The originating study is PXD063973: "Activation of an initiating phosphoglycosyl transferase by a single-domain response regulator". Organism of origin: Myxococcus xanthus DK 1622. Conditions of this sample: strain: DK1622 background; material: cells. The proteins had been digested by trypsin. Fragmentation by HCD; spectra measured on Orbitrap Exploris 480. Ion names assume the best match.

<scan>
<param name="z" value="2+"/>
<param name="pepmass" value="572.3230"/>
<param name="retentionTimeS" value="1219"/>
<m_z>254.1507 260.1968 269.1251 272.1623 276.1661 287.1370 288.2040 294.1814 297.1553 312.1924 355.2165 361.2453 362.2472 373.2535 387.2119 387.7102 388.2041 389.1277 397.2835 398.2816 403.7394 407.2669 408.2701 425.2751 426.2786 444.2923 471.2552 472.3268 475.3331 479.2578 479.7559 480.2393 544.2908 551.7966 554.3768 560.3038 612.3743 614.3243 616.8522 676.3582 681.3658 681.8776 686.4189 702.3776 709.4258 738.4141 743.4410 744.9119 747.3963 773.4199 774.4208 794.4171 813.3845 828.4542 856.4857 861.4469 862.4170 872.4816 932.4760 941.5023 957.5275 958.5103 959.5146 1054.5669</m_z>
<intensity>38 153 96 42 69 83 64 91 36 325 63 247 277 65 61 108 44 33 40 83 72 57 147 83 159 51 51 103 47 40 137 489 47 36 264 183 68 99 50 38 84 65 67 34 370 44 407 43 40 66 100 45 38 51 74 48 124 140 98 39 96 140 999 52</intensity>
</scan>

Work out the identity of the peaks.
y3 +VVR 373.2535, y4 +V 472.3268, y6 +DV 686.4189, y7 +G 743.4410, y8 +E 872.4816, y9 +S 959.5146, b3 +AIS 272.1623, y9-H2O 941.5023, y9-H2O++ 471.2552, b3-H2O 254.1507, int(SEGD) 389.1277, int(VVVV) 397.2835

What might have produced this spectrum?
1. AISEGDVVVVR (confident)

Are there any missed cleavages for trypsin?
No, none.

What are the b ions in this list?
b3.

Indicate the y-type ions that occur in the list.
y3, y4, y6, y7, y8 and y9.

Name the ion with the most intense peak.
The peak at m/z 959.5146 comes from y9, that is, the last 9 residues (SEGDVVVVR), charge 1+.